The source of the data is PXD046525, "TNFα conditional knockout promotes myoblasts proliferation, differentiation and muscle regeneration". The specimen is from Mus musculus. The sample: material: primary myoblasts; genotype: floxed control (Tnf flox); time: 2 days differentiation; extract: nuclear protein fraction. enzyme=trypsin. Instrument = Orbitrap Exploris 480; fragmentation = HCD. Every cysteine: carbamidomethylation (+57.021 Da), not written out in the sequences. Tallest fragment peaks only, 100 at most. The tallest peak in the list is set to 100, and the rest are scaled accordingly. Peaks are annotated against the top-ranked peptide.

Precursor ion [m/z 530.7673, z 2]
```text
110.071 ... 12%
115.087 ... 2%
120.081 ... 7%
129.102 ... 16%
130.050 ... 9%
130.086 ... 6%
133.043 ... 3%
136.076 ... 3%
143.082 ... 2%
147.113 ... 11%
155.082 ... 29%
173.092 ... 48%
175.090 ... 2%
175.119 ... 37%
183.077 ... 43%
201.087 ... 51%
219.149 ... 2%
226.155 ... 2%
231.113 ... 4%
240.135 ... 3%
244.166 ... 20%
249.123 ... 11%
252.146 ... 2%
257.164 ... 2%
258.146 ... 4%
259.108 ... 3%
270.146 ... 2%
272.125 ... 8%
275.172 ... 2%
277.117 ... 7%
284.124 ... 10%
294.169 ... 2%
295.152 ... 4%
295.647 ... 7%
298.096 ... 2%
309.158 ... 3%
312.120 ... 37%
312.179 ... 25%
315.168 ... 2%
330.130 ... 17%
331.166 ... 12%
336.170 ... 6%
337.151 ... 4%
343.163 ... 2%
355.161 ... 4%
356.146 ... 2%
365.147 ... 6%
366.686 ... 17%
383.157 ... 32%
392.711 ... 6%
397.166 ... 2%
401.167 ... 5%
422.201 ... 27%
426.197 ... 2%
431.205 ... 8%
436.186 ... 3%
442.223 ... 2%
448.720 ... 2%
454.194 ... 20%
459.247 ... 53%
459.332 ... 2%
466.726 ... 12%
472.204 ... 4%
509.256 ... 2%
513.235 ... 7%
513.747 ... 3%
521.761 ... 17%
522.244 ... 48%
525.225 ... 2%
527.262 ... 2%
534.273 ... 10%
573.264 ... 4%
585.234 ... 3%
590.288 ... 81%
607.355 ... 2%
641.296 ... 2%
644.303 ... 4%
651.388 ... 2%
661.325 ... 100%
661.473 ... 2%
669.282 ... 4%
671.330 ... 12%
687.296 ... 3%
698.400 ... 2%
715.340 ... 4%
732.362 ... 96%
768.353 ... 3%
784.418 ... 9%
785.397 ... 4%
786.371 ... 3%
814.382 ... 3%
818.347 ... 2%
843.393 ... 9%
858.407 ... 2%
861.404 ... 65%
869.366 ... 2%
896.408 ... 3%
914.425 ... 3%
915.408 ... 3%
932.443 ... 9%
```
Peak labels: {"y1": 147.113, "y2": 275.172, "y4": 534.273, "y5": 671.330, "y5^2": 336.170, "y6": 784.418, "y6^2": 392.711, "b2": 277.117, "b4": 527.262, "b5": 687.296, "b6": 786.371, "b7": 914.425, "y1-H2O": 129.102, "y1-NH3": 130.086, "y2-H2O": 257.164, "y2-NH3": 258.146, "b2-H2O": 259.108, "b4-H2O": 509.256, "b5-H2O": 669.282, "b6-H2O": 768.353, "b7-H2O": 896.408, "a2": 249.123, "p-H2O^2": 521.761, "imm(H)": 110.071, "imm(F)": 120.081, "imm(C(cam))": 133.043}
Peptide call: EFLHCVQK
Posterior probability: 99%
Also possible: none close
Modifications: only the fixed ones
Elemental formula: C47H73N13O13S
Calculated mass: 1059.5172 Da
Taxon: Mus musculus
Neutral mass: 1059.520 Da
Order taken from the database: E1-F2
Apparently also in the isolation window: EAEAAMFHR, 2+, precursor 531.25. Ions: y1 175.119, b2 201.087, y2 312.179, b3 330.130, b4 401.167, y3 459.247, b5 472.204, y4 590.288, y5 661.325, y6 732.362, y7 861.404, y8 932.443